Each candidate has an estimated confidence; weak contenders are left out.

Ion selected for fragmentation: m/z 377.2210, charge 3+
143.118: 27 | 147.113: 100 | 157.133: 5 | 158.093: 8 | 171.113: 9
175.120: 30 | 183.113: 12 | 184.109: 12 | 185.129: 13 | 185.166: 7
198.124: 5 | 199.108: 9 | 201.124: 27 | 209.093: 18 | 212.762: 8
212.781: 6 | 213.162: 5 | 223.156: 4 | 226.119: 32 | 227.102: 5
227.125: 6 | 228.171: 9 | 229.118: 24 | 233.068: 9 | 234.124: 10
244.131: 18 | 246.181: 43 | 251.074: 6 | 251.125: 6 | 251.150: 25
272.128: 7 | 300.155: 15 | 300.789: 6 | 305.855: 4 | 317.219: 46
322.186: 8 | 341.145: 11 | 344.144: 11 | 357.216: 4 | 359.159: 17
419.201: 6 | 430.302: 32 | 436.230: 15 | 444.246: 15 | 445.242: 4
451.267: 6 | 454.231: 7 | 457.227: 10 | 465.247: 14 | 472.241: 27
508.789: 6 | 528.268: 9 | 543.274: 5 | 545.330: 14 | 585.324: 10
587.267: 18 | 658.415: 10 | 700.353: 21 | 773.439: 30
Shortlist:
#1 LDKDLDLAVK | 99%
Mods: none
Elemental formula: C50H88N12O17
Calculated mass: 1128.6390 Da
Precursor error: +1.9 ppm
Share of listed intensity explained: 63%
From protein: Tetratricopeptide repeat protein 38 (Ttc38, D4ACL2)
Protein's organism: Rattus norvegicus
Measured neutral mass: 1128.641 Da
Fragment assignments: y1 at 147.113; y2 at 246.181; y3 at 317.219; y4 at 430.302; y5 at 545.330; y6 at 658.415; y7 at 773.439; y8(2+) at 451.267; y9(2+) at 508.789; b2 at 229.118; b3 at 357.216; b4 at 472.241; b5 at 585.324; b6 at 700.353; y2-18 at 228.171; b4-18 at 454.231; a2 at 201.124; a4 at 444.246; int(AV-28) at 143.118; int(LA-28) at 157.133; int(AV) at 171.113; int(LA) at 185.129; int(DK) at 244.131; int(DLA) at 300.155; int(DLD) at 344.144; int(DKD) at 359.159; int(DLDL) at 457.227

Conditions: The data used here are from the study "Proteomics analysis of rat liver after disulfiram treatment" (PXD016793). Biological source: Rattus norvegicus. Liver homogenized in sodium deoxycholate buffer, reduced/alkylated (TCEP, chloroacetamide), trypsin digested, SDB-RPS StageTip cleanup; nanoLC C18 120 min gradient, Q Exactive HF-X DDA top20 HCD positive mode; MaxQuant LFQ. Protease: trypsin. Fragmentation mode: HCD.